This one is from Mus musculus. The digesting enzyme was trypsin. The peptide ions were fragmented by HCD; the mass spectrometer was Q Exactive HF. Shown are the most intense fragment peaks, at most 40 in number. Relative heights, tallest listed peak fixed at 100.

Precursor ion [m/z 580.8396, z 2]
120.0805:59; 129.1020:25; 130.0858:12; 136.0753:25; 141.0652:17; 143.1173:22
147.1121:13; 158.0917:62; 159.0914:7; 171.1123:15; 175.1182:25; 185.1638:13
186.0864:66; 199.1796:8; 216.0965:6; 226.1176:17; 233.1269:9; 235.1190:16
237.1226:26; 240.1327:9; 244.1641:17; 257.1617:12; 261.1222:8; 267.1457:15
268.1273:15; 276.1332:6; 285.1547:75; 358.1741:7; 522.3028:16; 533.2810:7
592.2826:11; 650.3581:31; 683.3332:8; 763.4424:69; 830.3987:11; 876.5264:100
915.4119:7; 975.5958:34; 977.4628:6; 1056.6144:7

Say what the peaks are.
175.1182 is y1; 522.3028 is y4; 650.3581 is y5; 763.4424 is y6; 876.5264 is y7; 975.5958 is y8; 186.0864 is b2; 285.1547 is b3; 267.1457 is b3-H2O; 268.1273 is b3-NH3; 158.0917 is a2; 257.1617 is a3; 143.1173 is AV-CO internal; 171.1123 is AV internal; 216.0965 is QS internal; 120.0805 is F immonium

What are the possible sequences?
NAVIIQSFIR [near certain, 99%]

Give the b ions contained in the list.
b2 and b3.

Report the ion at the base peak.
m/z 876.5264 = y7; the last 7 residues (IIQSFIR), charge 1+.

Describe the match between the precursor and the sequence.
Compared with the calculated m/z (580.8429), the error amounts to -5.8 ppm.

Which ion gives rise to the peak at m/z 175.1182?
The peak at m/z 175.1182 is the ion y1, which here means the last residue (R), charge 1+.